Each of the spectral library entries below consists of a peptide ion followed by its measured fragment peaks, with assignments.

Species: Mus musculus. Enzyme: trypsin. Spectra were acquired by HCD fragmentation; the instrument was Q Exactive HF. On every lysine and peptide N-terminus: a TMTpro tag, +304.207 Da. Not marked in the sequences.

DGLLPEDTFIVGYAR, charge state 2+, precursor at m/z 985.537
	mz: 120.082, int: 7 = immonium F
	mz: 136.076, int: 4 = immonium Y
	mz: 175.120, int: 19 = y1
	mz: 227.104, int: 4 = int(PE)
	mz: 229.131, int: 5 = y2-NH3
	mz: 230.171, int: 11
	mz: 246.157, int: 4 = y2
	mz: 249.124, int: 3 = int(TF)
	mz: 305.216, int: 4 = intact tag
	mz: 342.131, int: 13 = int(PED)
	mz: 362.209, int: 4 = int(TFI)
	mz: 392.195, int: 3 = y3-NH3
	mz: 420.243, int: 27 = b1
	mz: 425.168, int: 10
	mz: 443.179, int: 7 = int(PEDT)
	mz: 449.216, int: 4 = y4-NH3
	mz: 466.243, int: 14 = y4
	mz: 477.265, int: 24 = b2
	mz: 548.286, int: 4 = y5-NH3
	mz: 562.254, int: 3
	mz: 562.355, int: 26 = a3
	mz: 565.312, int: 9 = y5
	mz: 572.238, int: 5
	mz: 573.307, int: 4
	mz: 589.348, int: 3
	mz: 590.248, int: 10 = int(PEDTF)
	mz: 590.350, int: 60 = b3
	mz: 675.338, int: 5
	mz: 675.440, int: 11 = a4
	mz: 678.398, int: 6 = y6
	mz: 685.322, int: 3
	mz: 702.434, int: 3
	mz: 703.334, int: 8 = int(PEDTFI)
	mz: 703.435, int: 56 = b4
	mz: 802.402, int: 4
	mz: 825.466, int: 9 = y7
	mz: 882.488, int: 8
	mz: 908.502, int: 4 = y8-H2O
	mz: 926.514, int: 100 = y8
	mz: 929.532, int: 3 = b6
	mz: 976.531, int: 4 = precursor-H2O++
	mz: 1041.541, int: 20 = y9
	mz: 1044.558, int: 7 = b7
	mz: 1127.597, int: 3 = b8-H2O
	mz: 1145.609, int: 5 = b8
	mz: 1170.588, int: 5 = y10
	mz: 1250.615, int: 4 = y11-NH3
	mz: 1267.638, int: 82 = y11
	mz: 1292.675, int: 5 = b9
	mz: 1380.723, int: 20 = y12
	mz: 1405.762, int: 4 = b10
	mz: 1493.811, int: 5 = y13
	mz: 1532.818, int: 3 = y14-H2O
	mz: 1550.828, int: 67 = y14
	mz: 1665.852, int: 4
	mz: 1740.904, int: 5
	mz: 1791.906, int: 4
	mz: 1796.927, int: 5
	mz: 1797.924, int: 8
	mz: 1807.937, int: 4
	mz: 1808.928, int: 13
	mz: 1809.928, int: 16
	mz: 1812.939, int: 16
	mz: 1814.944, int: 36
Confidence: near certain

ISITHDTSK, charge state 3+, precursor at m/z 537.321
	mz: 110.072, int: 100 = immonium H
	mz: 120.082, int: 2
	mz: 136.077, int: 1
	mz: 159.092, int: 13
	mz: 167.093, int: 3
	mz: 175.120, int: 2
	mz: 187.088, int: 2
	mz: 195.089, int: 1
	mz: 211.120, int: 1 = int(TH-CO)
	mz: 222.088, int: 1
	mz: 225.099, int: 3 = int(HD-CO)
	mz: 230.171, int: 12
	mz: 233.181, int: 3
	mz: 233.188, int: 1
	mz: 239.115, int: 8 = int(TH)
	mz: 253.094, int: 12 = int(HD)
	mz: 305.215, int: 10 = intact tag
	mz: 336.133, int: 1 = int(THD-H2O)
	mz: 340.645, int: 2
	mz: 341.147, int: 2
	mz: 349.652, int: 1
	mz: 354.141, int: 6 = int(THD)
	mz: 385.671, int: 1
	mz: 388.290, int: 5
	mz: 390.305, int: 6 = a1
	mz: 397.766, int: 1
	mz: 405.764, int: 1
	mz: 418.300, int: 14 = b1
	mz: 437.244, int: 3 = y5-H2O++
	mz: 442.275, int: 3
	mz: 446.249, int: 3 = y5++
	mz: 450.287, int: 3
	mz: 451.322, int: 30 = y1
	mz: 486.280, int: 13 = b6++
	mz: 487.322, int: 5 = b2-H2O
	mz: 491.297, int: 1
	mz: 496.773, int: 1 = y6++
	mz: 505.333, int: 32 = b2
	mz: 564.407, int: 9
	mz: 572.409, int: 3
	mz: 590.424, int: 8 = a3
	mz: 600.407, int: 6 = b3-H2O
	mz: 618.419, int: 19 = b3
	mz: 621.393, int: 2 = y3-H2O
	mz: 639.404, int: 22 = y3
	mz: 651.440, int: 5
	mz: 675.439, int: 8
	mz: 675.472, int: 2
	mz: 691.470, int: 4 = a4
	mz: 701.455, int: 13 = b4-H2O
	mz: 718.463, int: 2
	mz: 719.466, int: 32 = b4
	mz: 727.414, int: 2
	mz: 734.384, int: 3
	mz: 736.421, int: 5 = y4-H2O
	mz: 754.431, int: 22 = y4
	mz: 787.343, int: 1
	mz: 788.343, int: 1
	mz: 816.431, int: 1
	mz: 821.417, int: 4
	mz: 891.490, int: 5 = y5
	mz: 917.483, int: 2
	mz: 992.540, int: 1 = y6
	mz: 1295.690, int: 1
Confidence: near certain

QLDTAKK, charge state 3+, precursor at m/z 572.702
	mz: 173.150, int: 5
	mz: 230.171, int: 84
	mz: 232.178, int: 13
	mz: 302.820, int: 6
	mz: 305.215, int: 42 = intact tag
	mz: 388.289, int: 22
	mz: 405.280, int: 17 = a1
	mz: 418.302, int: 5
	mz: 433.275, int: 56 = b1
	mz: 451.322, int: 60 = y1
	mz: 528.359, int: 21 = y4++
	mz: 540.361, int: 11
	mz: 540.855, int: 5
	mz: 546.360, int: 14 = b2
	mz: 633.393, int: 14 = b6++
	mz: 642.417, int: 13 = y6++
	mz: 661.387, int: 61 = b3
	mz: 706.447, int: 6
	mz: 726.502, int: 10
	mz: 728.508, int: 10
	mz: 743.968, int: 12
	mz: 747.475, int: 5
	mz: 762.434, int: 19 = b4
	mz: 769.469, int: 6
	mz: 770.980, int: 6
	mz: 772.481, int: 6
	mz: 777.486, int: 6
	mz: 777.986, int: 31
	mz: 778.482, int: 48
	mz: 779.986, int: 48
	mz: 780.489, int: 76
	mz: 781.490, int: 100
	mz: 800.545, int: 10
	mz: 833.472, int: 20 = b5
	mz: 894.577, int: 10
	mz: 898.583, int: 6
	mz: 899.590, int: 17
	mz: 900.595, int: 17
	mz: 901.592, int: 25
	mz: 982.621, int: 12
	mz: 983.567, int: 6
	mz: 1015.621, int: 6
	mz: 1106.639, int: 5
	mz: 1108.653, int: 5
	mz: 1109.655, int: 6
	mz: 1111.662, int: 15
	mz: 1129.708, int: 5
	mz: 1329.798, int: 6
	mz: 1330.805, int: 13
	mz: 1332.808, int: 11
	mz: 1383.821, int: 6
	mz: 1385.825, int: 13
	mz: 1387.828, int: 10
	mz: 1388.834, int: 17
	mz: 1389.831, int: 23
	mz: 1393.824, int: 25
	mz: 1395.821, int: 24
	mz: 1397.822, int: 16
	mz: 1399.838, int: 6
	mz: 1400.839, int: 6
	mz: 1401.839, int: 41
	mz: 1403.844, int: 45
	mz: 1405.855, int: 46
	mz: 1407.854, int: 81
Confidence: near certain

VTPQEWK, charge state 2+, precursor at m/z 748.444
	mz: 179.171, int: 5
	mz: 186.043, int: 4
	mz: 226.120, int: 7 = int(PQ)
	mz: 230.171, int: 33
	mz: 232.178, int: 6
	mz: 233.182, int: 32
	mz: 233.187, int: 5
	mz: 302.822, int: 8
	mz: 305.215, int: 50 = intact tag
	mz: 325.956, int: 4
	mz: 355.071, int: 5
	mz: 355.163, int: 13 = int(PQE)
	mz: 376.289, int: 42 = a1
	mz: 392.249, int: 18
	mz: 403.282, int: 5
	mz: 404.284, int: 100 = b1
	mz: 435.291, int: 4
	mz: 451.322, int: 54 = y1
	mz: 456.211, int: 6 = int(TPQE)
	mz: 461.308, int: 17
	mz: 463.287, int: 20
	mz: 477.263, int: 6
	mz: 477.337, int: 6 = a2
	mz: 505.333, int: 51 = b2
	mz: 505.891, int: 4
	mz: 511.300, int: 5
	mz: 518.374, int: 4
	mz: 532.345, int: 5
	mz: 562.355, int: 12
	mz: 601.369, int: 5
	mz: 614.387, int: 7
	mz: 619.379, int: 16
	mz: 637.403, int: 38 = y2
	mz: 681.340, int: 4
	mz: 702.452, int: 6 = a4
	mz: 730.447, int: 8 = b4
	mz: 738.453, int: 4
	mz: 766.448, int: 21 = y3
	mz: 830.421, int: 6
	mz: 831.421, int: 16
	mz: 831.494, int: 4 = a5
	mz: 833.432, int: 7
	mz: 848.443, int: 4
	mz: 859.490, int: 25 = b5
	mz: 860.451, int: 4
	mz: 881.475, int: 17
	mz: 894.510, int: 5 = y4
	mz: 932.468, int: 7
	mz: 933.510, int: 5
	mz: 945.194, int: 4
	mz: 973.549, int: 5 = y5-H2O
	mz: 991.558, int: 83 = y5
	mz: 1021.596, int: 13
	mz: 1031.536, int: 4
	mz: 1091.603, int: 4
	mz: 1092.606, int: 32 = y6
	mz: 1191.670, int: 4
	mz: 1263.706, int: 5
	mz: 1317.728, int: 6
	mz: 1334.744, int: 20
	mz: 1335.743, int: 60
	mz: 1337.757, int: 37
	mz: 1339.748, int: 17
	mz: 1420.271, int: 6
Confidence: near certain

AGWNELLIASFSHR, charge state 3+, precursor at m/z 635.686
	mz: 102.056, int: 7 = immonium E
	mz: 105.287, int: 5
	mz: 106.536, int: 5
	mz: 110.072, int: 7 = immonium H
	mz: 120.082, int: 11 = immonium F
	mz: 147.145, int: 4
	mz: 153.112, int: 5
	mz: 153.501, int: 5
	mz: 159.093, int: 7 = immonium W
	mz: 162.802, int: 4
	mz: 175.120, int: 7 = y1
	mz: 180.047, int: 6
	mz: 184.863, int: 5
	mz: 240.461, int: 5
	mz: 244.094, int: 6
	mz: 245.078, int: 5
	mz: 268.715, int: 6
	mz: 279.521, int: 5
	mz: 295.152, int: 6 = y2-NH3
	mz: 302.992, int: 5
	mz: 328.167, int: 7
	mz: 354.537, int: 6
	mz: 354.843, int: 14
	mz: 354.857, int: 11
	mz: 401.865, int: 6
	mz: 402.872, int: 59
	mz: 404.571, int: 5
	mz: 431.858, int: 28
	mz: 433.276, int: 11 = b2
	mz: 456.069, int: 5
	mz: 461.868, int: 21
	mz: 470.902, int: 6
	mz: 479.843, int: 32
	mz: 479.878, int: 100
	mz: 493.026, int: 6
	mz: 557.820, int: 27
	mz: 575.830, int: 7
	mz: 611.230, int: 6
	mz: 619.357, int: 12 = b3
	mz: 704.350, int: 41 = y6
	mz: 733.399, int: 28 = b4
	mz: 817.436, int: 27 = y7
	mz: 862.444, int: 36 = b5
	mz: 930.520, int: 10 = y8
	mz: 1419.402, int: 25
	mz: 1515.194, int: 7
Confidence: near certain

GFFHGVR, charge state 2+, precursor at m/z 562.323
	mz: 110.072, int: 78 = immonium H
	mz: 115.087, int: 5
	mz: 120.081, int: 5 = immonium F
	mz: 123.117, int: 14
	mz: 158.093, int: 15 = y1-NH3
	mz: 171.077, int: 6
	mz: 175.120, int: 63 = y1
	mz: 195.088, int: 20
	mz: 202.108, int: 8
	mz: 216.124, int: 23
	mz: 221.006, int: 33
	mz: 230.171, int: 7
	mz: 247.895, int: 5
	mz: 285.135, int: 18
	mz: 294.157, int: 8 = int(HGV)
	mz: 302.833, int: 8
	mz: 305.215, int: 6 = intact tag
	mz: 314.183, int: 8 = y3-NH3
	mz: 323.910, int: 18
	mz: 326.890, int: 5
	mz: 331.209, int: 15 = y3
	mz: 362.236, int: 7 = b1
	mz: 368.922, int: 4
	mz: 369.200, int: 5
	mz: 388.895, int: 19
	mz: 397.221, int: 22 = b4++
	mz: 406.906, int: 7
	mz: 408.236, int: 14
	mz: 425.731, int: 36 = b5++
	mz: 451.242, int: 27 = y4-NH3
	mz: 468.269, int: 7 = y4
	mz: 474.773, int: 9
	mz: 483.833, int: 8
	mz: 484.130, int: 5
	mz: 484.272, int: 29
	mz: 485.288, int: 5
	mz: 509.306, int: 26 = b2
	mz: 514.289, int: 5
	mz: 559.810, int: 31
	mz: 598.312, int: 5 = y5-NH3
	mz: 628.382, int: 15 = a3
	mz: 633.300, int: 5
	mz: 638.313, int: 6
	mz: 656.375, int: 37 = b3
	mz: 690.320, int: 6
	mz: 761.391, int: 5
	mz: 766.409, int: 4
	mz: 793.436, int: 8 = b4
	mz: 794.404, int: 7
	mz: 850.458, int: 5 = b5
	mz: 891.462, int: 7
	mz: 894.473, int: 5
	mz: 898.794, int: 4
	mz: 908.483, int: 5
	mz: 944.482, int: 4
	mz: 945.474, int: 18
	mz: 949.487, int: 7
	mz: 950.488, int: 9
	mz: 951.491, int: 24
	mz: 957.471, int: 8
	mz: 961.503, int: 24
	mz: 962.501, int: 97
	mz: 966.510, int: 62
	mz: 968.516, int: 100
Confidence: near certain